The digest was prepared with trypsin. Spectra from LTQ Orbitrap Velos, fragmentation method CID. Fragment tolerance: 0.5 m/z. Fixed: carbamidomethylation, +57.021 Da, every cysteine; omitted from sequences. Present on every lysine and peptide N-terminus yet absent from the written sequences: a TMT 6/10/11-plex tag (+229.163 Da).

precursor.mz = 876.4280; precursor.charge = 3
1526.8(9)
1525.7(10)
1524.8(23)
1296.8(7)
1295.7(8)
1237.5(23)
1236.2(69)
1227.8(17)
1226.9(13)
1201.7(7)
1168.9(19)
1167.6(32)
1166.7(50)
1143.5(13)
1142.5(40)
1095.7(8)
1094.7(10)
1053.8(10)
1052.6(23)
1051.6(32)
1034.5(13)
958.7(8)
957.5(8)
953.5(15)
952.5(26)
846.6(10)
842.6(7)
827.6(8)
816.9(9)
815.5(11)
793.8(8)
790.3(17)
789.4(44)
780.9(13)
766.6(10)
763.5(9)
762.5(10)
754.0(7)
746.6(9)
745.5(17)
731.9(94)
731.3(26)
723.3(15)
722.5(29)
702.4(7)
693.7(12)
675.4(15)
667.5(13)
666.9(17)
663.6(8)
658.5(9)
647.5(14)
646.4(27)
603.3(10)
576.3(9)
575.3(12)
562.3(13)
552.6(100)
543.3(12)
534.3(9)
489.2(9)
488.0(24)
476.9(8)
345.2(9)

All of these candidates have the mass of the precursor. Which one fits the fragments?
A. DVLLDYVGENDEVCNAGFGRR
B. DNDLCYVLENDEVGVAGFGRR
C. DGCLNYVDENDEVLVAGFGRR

DGCLNYVDENDEVLVAGFGRR, candidate C. Ion types: b and y; matched: 5 for A, 5 for B and 17 for C.

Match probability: 99%
Assigned peaks:
mz,ion
663.6,y6
762.5,y7
552.6,y10++
666.9,y12++
1142.5,y20++
345.2,b1
562.3,b3
675.4,b4
789.4,b5
952.5,b6
476.9,b6++
1051.6,b7
1166.7,b8
1295.7,b9
1524.8,b11
827.6,b12++
646.4,y6-NH3
745.5,y7-NH3
957.5,y9-NH3
1201.7,y11-NH3
722.5,y13-H2O++
1034.5,b7-NH3
754.0,b11-H2O++
534.3,a3
488.0,y9++ or y13+++
647.5,y6-NH3 isotope
746.6,y7-NH3 isotope
790.3,b5 isotope
953.5,b6 isotope
1052.6,b7 isotope
1167.6,b8 isotope
1296.8,b9 isotope
1525.7,b11 isotope